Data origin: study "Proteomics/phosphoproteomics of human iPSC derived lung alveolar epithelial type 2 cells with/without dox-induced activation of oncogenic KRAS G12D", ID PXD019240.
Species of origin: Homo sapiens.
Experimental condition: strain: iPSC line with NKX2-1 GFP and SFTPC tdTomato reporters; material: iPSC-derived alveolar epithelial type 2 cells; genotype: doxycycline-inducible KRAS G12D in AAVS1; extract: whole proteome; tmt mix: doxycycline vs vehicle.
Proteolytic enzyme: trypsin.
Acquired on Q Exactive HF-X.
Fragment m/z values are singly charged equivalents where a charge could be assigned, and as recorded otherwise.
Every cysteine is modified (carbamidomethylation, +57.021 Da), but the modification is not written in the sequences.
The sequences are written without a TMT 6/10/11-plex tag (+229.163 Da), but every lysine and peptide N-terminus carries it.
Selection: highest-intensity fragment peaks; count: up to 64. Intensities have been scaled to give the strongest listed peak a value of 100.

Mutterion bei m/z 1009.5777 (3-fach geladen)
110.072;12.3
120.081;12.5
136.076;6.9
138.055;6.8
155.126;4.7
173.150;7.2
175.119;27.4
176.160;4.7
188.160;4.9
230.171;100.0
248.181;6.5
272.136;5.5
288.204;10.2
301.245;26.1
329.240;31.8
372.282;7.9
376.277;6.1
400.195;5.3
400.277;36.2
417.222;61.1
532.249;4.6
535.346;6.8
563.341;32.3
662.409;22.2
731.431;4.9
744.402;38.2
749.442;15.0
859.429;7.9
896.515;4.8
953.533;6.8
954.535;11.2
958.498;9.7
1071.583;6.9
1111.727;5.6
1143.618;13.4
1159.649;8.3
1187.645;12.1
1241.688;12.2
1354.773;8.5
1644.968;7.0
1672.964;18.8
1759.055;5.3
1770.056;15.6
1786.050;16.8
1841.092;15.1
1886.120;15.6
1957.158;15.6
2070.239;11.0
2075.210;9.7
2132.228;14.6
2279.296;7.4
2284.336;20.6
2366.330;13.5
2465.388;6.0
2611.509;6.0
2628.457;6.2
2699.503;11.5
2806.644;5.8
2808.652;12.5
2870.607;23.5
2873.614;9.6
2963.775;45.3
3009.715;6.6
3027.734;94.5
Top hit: VAYVSFGPHAGKLVAIVDVIDQNR
Confidence: confident
Modifications: only the fixed ones; Formula: C133[13C]8H226N34[15N]2O37; Precursor mass error: -0.2 ppm; Share of listed intensity explained: 56%; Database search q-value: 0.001; Source protein: Large ribosomal subunit protein eL14 (RPL14, P50914); Organism: Homo sapiens; Observed mass: 3025.711 Da; Order not fixed by the main ion series: P8-H9, A10-K12, V14-A15, V19-I20, Q22-N23
Peaks accounted for: 110.072 imm. H; 120.081 imm. F; 136.076 imm. Y; 175.119 y1; 230.171 tag ion; 272.136 y2-NH3; 301.245 a1; 329.240 b1; 372.282 a2; 400.195 y3-NH3; 400.277 b2; 417.222 y3; 532.249 y4; 535.346 a3; 563.341 b3; 662.409 b4; 731.431 b5-H2O; 744.402 y6; 749.442 b5; 859.429 y7; 896.515 b6; 953.533 b7; 958.498 y8; 1071.583 y9; 1159.649 a9; 1187.645 b9; 1241.688 y11; 1354.773 y12; 1644.968 a12; 1672.964 b12; 1786.050 b13